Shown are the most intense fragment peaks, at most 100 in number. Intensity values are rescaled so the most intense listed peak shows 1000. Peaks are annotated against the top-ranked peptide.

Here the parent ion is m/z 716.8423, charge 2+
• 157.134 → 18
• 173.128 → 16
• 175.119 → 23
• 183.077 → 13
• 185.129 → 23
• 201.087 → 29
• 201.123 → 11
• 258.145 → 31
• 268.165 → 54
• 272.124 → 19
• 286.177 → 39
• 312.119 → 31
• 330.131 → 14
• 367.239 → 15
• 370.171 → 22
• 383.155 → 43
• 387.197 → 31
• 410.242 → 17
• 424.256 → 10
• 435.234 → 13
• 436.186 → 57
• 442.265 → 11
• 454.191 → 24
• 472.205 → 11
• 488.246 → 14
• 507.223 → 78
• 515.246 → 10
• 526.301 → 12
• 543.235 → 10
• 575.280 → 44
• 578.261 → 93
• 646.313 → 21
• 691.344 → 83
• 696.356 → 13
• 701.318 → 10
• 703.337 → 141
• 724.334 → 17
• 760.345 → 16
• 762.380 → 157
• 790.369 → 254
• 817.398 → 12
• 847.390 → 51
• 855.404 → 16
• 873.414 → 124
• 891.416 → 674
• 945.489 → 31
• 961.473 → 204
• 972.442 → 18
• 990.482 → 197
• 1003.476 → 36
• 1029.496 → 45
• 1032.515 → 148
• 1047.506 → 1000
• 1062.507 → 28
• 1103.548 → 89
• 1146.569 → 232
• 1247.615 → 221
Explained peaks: {"y3 +C(cam)EK": 436.186, "y4 +A": 507.223, "y5 +A": 578.261, "y6 +L": 691.344, "y7 +A": 762.380, "y9 +AQ": 961.473, "y10 +A": 1032.515, "y11 +A": 1103.548, "b2 +EA": 201.087, "b3 +E": 330.131, "b5 +AA": 472.205, "b6 +A": 543.235, "y2-H2O": 258.145, "y8-NH3": 873.414, "b2-H2O": 183.077, "b3-H2O": 312.119, "b4-H2O": 383.155, "b5-H2O": 454.191, "b8-H2O": 724.334, "a6": 515.246, "int AEA": 272.124}
Suggested sequence: EAEAAAQALAAC(cam)EK
How sure: 99%
Close rivals: nothing close
Mods: carbamidomethylation on C12; Monoisotopic mass: 1431.6664 Da; Explained intensity: 27%; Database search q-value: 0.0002; Protein match: Uncharacterized protein (PPAR00522_LOCUS7321, A0A7S0YDV1)

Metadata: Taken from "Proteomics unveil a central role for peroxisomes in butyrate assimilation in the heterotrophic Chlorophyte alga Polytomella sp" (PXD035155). The origin of the sample is Polytomella sp. SAG 198.80. Experimental condition: strain: SAG 198.80; material: cells; medium: HBP medium with butyrate (1 gC/L); time: exponential growth phase. Peptides were produced with trypsin as the protease. The data come from Q Exactive HF.